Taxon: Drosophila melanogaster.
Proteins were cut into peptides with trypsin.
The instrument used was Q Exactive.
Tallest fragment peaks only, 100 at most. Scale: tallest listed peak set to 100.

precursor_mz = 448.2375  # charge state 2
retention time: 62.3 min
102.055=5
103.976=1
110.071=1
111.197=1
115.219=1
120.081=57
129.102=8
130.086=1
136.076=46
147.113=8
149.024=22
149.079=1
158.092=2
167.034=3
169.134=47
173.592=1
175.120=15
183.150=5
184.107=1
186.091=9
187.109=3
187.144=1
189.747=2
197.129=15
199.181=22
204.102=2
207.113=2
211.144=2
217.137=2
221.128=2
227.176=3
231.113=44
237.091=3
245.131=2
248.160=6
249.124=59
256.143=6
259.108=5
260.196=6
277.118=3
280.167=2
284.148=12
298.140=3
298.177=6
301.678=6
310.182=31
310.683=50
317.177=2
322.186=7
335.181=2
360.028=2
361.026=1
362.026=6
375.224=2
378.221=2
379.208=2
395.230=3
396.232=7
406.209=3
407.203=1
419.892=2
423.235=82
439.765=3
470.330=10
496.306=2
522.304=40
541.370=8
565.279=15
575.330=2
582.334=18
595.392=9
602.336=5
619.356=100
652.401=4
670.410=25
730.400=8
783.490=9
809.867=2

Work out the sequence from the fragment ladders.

Neutral mass 894.460 Da (precursor m/z 448.2375, 2+).

Start at 19.018 (water plus a proton) and follow the y series from the C-terminus:
y1 175.120: +156.102 = R
y2 322.186: +147.066 = F
y3 423.235: +101.049 = T
y4 522.304: +99.069 = V
y5 619.356: +97.052 = P
Gap from the last y ion to MH+: 276.11 = tentatively E + F, order unknown

Sequence with mass gaps: <276.11>PVTFR.

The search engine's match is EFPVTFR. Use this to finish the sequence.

276.11 = EF (calculated 276.111)
Total: 894.460 Da calculated, 894.460 Da from the precursor.

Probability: 0.98
Ion assignments: [(102.055, "a1"), (120.081, "immonium F"), (158.092, "y1-NH3"), (169.134, "PV-CO internal"), (175.120, "y1"), (197.129, "PV internal"), (245.131, "FP internal"), (249.124, "a2"), (259.108, "b2-H2O"), (277.118, "b2"), (280.167, "PVT-H2O internal"), (298.177, "PVT internal"), (310.182, "y5^2"), (322.186, "y2"), (406.209, "y3-NH3"), (423.235, "y3"), (522.304, "y4"), (619.356, "y5")]